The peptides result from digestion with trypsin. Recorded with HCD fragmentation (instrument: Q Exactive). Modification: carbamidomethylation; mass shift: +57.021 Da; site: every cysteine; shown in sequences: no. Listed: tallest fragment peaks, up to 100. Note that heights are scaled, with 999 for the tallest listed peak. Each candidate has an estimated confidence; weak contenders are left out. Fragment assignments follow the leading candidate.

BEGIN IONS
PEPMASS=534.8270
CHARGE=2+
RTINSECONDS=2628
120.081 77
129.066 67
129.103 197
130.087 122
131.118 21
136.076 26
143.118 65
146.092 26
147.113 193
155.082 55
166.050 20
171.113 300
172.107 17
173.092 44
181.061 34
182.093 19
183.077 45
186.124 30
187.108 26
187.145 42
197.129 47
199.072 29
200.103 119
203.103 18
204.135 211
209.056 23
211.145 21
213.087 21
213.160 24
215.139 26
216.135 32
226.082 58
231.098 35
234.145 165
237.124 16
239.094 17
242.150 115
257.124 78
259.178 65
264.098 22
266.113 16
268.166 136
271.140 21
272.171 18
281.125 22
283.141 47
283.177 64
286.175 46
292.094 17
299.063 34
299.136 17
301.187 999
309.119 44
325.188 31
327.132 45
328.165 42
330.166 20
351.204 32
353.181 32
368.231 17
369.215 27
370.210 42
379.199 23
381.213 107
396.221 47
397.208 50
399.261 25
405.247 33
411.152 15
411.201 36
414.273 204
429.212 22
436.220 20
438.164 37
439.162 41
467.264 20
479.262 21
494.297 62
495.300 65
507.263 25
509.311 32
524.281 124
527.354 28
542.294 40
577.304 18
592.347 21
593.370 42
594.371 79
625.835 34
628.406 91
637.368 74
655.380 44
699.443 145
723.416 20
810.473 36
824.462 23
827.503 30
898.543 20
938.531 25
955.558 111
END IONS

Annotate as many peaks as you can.
129.07: internal GA
129.10: y1-H2O+
130.09: y1-NH3+
143.12: a2+
147.11: y1+
155.08: internal PG
171.11: b2+
172.11: internal AQ-CO
173.09: internal AT
186.12: y2-H2O+
187.11: y2-NH3+
187.15: internal TI-CO
197.13: internal TI-H2O
200.10: internal AQ
204.14: y2+
211.15: internal LP
215.14: internal TI
242.15: b3+
257.12: internal GAQ
268.17: internal LPG
271.14: internal AQA
283.18: y3-H2O+
286.18: internal ATI
301.19: y3+
328.17: internal GAQA
353.18: b4-NH3+
370.21: b4+
399.26: internal ATIL
405.25: y8-H2O++
414.27: y4+
524.28: b6-H2O+
527.35: y5+
542.29: b6+
628.41: y6+
637.37: b7-H2O+
655.38: b7+
699.44: y7+
810.47: y8-NH3+
827.50: y8+
898.54: y9+
938.53: y10-NH3+
955.56: y10+

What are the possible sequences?
IGAQATILPGK
Assignment confidence: 0.90